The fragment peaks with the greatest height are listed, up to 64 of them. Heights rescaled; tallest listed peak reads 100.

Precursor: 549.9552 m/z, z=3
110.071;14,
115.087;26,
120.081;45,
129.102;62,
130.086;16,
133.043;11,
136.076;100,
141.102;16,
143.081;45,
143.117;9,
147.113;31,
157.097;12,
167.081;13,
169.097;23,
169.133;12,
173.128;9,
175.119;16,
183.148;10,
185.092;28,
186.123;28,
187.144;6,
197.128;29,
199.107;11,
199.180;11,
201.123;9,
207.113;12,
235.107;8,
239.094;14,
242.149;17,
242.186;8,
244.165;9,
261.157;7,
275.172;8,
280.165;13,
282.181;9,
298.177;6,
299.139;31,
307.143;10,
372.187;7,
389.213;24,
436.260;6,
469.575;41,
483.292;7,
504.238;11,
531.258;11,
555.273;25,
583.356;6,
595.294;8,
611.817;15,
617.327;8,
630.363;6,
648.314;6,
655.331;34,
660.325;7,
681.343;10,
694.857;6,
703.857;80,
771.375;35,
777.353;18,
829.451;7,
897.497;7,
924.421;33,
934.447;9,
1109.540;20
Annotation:
y1: 147.113
y3: 275.172
y4: 389.213
y5: 504.238
y6: 617.327
y7: 777.353
y8: 924.421
y9: 1109.540
y9++: 555.273
y10++: 611.817
y11++: 655.331
y12++: 703.857
y12+++: 469.575
b2: 143.081
b3: 242.149
b8++: 436.260
y1-H2O: 129.102
y1-NH3: 130.086
y2-NH3: 201.123
y4-NH3: 372.187
y12-H2O++: 694.857
a2: 115.087
internal-PS-CO: 157.097
internal-PS-H2O: 167.081
internal-VP-CO: 169.133
internal-PS: 185.092
internal-VP: 197.128
internal-PSI-H2O: 280.165
internal-PSI: 298.177
internal-PSIK[+57.0215]: 483.292
internal-PSIK[+57.0215]F: 630.363
immonium F: 120.081
immonium C(cam): 133.043
Candidate peptides: {"AAVPSIK[+57.0215]FC[+57.0215]LDNGAK": "90%"}
Molecular formula: C72H118N20O22S; Precursor mass error: -0.8 ppm; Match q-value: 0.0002; Species: Homo sapiens; Precursor neutral mass: 1646.844 Da; Order taken from the database: G13-A14

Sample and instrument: The sample is from Homo sapiens. The sample: strain: LN308 glioblastoma cell line; material: conditioned medium (secretome); medium: serum-free DMEM; extract: ethanol-precipitated proteins, tryptic digest. Enzymatic digestion was performed using trypsin. The spectra come from Q Exactive, and fragmentation was by HCD.